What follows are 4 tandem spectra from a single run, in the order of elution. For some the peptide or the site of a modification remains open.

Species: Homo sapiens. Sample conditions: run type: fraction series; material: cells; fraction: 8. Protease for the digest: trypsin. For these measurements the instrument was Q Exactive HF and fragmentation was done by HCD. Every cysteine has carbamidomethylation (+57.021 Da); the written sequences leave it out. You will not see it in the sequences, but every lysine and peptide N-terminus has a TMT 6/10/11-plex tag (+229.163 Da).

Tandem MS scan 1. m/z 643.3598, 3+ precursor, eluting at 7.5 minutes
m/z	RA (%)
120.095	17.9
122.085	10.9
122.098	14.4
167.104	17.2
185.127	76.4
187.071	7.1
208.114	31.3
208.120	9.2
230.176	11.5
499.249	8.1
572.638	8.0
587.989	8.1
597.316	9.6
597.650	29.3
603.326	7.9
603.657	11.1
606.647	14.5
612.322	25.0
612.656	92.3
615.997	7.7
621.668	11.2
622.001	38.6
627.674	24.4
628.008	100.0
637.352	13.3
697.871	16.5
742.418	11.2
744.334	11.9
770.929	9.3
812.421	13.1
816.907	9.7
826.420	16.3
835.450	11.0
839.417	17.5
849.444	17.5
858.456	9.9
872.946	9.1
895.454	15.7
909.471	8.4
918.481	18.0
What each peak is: none
Candidates: not identified

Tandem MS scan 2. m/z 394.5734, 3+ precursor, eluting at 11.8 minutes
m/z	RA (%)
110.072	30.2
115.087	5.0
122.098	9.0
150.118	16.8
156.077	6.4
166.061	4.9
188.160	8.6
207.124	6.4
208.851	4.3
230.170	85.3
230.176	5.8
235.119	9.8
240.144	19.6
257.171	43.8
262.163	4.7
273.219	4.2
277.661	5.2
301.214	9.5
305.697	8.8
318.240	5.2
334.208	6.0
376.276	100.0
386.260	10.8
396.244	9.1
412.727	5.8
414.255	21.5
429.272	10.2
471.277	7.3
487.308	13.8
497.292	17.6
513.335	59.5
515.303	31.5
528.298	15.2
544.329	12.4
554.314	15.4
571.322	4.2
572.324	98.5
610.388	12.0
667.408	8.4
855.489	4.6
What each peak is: 376.276: y1 +K; 513.335: y2 +H; 257.171: y2++; 610.388: y3 +P; 305.697: y3++; 667.408: y4 +G; 334.208: y4++; 855.489: y6 +ST; 414.255: b2 +PS; 515.303: b3 +T; 572.324: b4 +G; 396.244: b2-H2O; 497.292: b3-H2O; 554.314: b4-H2O; 386.260: a2; 487.308: a3; 544.329: a4; 207.124: PH-CO internal; 235.119: PH internal; 110.072: imm H; 230.170: cleaved tag
Candidates:
  PSTGPHK (good)

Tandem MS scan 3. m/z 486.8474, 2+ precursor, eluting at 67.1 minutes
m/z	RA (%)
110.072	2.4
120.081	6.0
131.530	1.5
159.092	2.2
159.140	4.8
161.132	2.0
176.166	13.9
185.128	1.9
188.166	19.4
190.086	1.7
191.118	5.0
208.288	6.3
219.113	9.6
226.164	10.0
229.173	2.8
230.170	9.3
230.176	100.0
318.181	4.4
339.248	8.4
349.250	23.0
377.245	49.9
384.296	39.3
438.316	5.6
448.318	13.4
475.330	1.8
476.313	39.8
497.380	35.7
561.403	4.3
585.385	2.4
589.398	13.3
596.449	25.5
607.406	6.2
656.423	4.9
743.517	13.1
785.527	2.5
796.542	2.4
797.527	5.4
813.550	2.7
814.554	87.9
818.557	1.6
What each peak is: none
Candidates: unknown

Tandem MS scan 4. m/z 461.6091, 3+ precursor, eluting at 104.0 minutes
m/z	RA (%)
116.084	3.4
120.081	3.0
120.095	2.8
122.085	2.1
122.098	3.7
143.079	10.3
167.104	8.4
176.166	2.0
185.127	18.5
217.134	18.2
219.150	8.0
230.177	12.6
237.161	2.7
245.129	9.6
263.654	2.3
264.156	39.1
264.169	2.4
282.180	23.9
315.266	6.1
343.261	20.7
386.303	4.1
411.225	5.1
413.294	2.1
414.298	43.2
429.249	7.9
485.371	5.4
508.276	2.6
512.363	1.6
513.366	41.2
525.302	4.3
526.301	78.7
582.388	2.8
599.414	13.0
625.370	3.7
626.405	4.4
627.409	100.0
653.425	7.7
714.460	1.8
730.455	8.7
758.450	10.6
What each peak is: none
Candidates: not identified